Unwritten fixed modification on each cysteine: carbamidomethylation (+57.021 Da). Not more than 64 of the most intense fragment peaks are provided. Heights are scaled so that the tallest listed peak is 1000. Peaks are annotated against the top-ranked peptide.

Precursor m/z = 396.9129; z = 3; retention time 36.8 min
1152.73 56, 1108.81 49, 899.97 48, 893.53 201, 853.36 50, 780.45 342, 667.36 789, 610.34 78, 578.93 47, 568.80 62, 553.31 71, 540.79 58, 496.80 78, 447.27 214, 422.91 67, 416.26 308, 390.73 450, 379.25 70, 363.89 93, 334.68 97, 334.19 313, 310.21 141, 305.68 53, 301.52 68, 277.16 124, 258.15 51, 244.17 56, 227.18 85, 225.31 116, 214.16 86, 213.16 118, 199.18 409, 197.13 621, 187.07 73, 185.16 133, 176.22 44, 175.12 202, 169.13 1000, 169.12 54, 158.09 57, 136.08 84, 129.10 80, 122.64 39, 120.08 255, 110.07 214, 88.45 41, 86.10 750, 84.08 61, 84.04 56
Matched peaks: 175.12 -> y1+, 416.26 -> y4+, 553.31 -> y5+, 277.16 -> y5++, 610.34 -> y6+, 305.68 -> y6++, 667.36 -> y7+, 334.19 -> y7++, 780.45 -> y8+, 390.73 -> y8++, 893.53 -> y9+, 447.27 -> y9++, 496.80 -> y10++, 363.89 -> y11+++, 197.13 -> b2+, 158.09 -> y1-NH3+, 169.13 -> a2+, 185.16 -> int VL-CO, 199.18 -> int LI-CO, 213.16 -> int VL, 227.18 -> int LI, 310.21 -> int PVL, 86.10 -> Imm-L/I, 110.07 -> Imm-H
Proposed sequence: VPVLIGGHGAIR, 0.99
PTMs: none | Precursor error: +2.5 ppm | Share of listed intensity explained: 79% | Bond coverage: 9 of 11

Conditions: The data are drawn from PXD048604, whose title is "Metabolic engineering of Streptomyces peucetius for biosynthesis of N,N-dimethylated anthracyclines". The sample under study is from Streptomyces peucetius subsp. caesius. Proteolytic enzyme: trypsin. Fragmentation was carried out by HCD, with Q Exactive HF as the instrument.